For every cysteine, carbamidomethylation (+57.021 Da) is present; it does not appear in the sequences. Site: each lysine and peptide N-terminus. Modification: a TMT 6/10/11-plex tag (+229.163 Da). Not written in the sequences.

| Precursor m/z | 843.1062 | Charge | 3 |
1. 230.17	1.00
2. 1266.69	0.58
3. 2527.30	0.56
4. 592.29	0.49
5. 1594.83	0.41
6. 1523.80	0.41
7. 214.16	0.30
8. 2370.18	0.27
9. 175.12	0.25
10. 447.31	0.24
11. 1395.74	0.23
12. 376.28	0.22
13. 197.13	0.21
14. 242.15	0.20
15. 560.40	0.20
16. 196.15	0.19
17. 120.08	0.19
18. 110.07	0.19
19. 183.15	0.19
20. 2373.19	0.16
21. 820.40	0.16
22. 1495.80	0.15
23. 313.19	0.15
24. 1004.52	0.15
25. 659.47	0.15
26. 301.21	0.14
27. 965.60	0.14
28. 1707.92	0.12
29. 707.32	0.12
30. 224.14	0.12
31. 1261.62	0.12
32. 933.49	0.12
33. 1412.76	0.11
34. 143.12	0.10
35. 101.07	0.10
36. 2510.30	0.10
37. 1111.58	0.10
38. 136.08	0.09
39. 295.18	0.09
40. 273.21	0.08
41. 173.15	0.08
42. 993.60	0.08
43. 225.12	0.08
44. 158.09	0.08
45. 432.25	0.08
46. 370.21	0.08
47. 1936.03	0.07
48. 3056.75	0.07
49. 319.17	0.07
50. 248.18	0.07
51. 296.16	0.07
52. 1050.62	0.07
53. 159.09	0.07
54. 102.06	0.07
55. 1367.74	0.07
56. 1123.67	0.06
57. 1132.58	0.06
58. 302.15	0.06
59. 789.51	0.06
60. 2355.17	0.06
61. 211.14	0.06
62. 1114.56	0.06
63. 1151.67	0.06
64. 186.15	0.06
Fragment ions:
- y(1) +R, 175.12
- y(3) +GS, 319.17
- y(5) +CL, 592.29
- y(6) +D, 707.32
- y(7) +I, 820.40
- y(8) +I, 933.49
- y(9) +A, 1004.52
- y(10) +Q, 1132.58
- y(11) +E, 1261.62
- b(1) +A, 301.21
- b(2) +M, 432.25
- b(3) +K, 789.51
- b(5) +GF, 993.60
- b(6) +G, 1050.62
- b(7) +T, 1151.67
- b(8) +D, 1266.69
- b(9) +E, 1395.74
- b(10) +Q, 1523.80
- b(11) +A, 1594.83
- b(12) +I, 1707.92
- b(14) +ID, 1936.03
- y(1)-NH3, 158.09
- y(3)-NH3, 302.15
- a(1), 273.21
- a(5), 965.60
- a(7), 1123.67
- a(9), 1367.74
- a(10), 1495.80
- prec, 2527.30
- int QAI, 313.19
- Imm-Q, 101.07
- Imm-E, 102.06
- Imm-F, 120.08
- cleaved tag, 230.17
First choice: AMKGFGTDEQAIIDCLGSR (99%)
Modified residues: only the fixed ones
Calculated mass: 2526.2976 Da
Share of listed intensity explained: 62%
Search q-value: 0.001
Species: Homo sapiens
Order taken from the database: G4-F5, C15-L16, G17-S18

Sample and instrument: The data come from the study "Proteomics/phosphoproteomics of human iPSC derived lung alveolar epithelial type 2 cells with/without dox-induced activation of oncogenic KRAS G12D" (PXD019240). Sample organism: Homo sapiens. Sample details: strain: iPSC line with NKX2-1 GFP and SFTPC tdTomato reporters; material: iPSC-derived alveolar epithelial type 2 cells; genotype: doxycycline-inducible KRAS G12D in AAVS1; extract: whole proteome; tmt mix: doxycycline vs vehicle. Enzyme used for proteolysis: trypsin. Source instrument: Q Exactive HF-X. Multiply charged fragments may be listed at their singly charged m/z, since the data were charge-deconvoluted.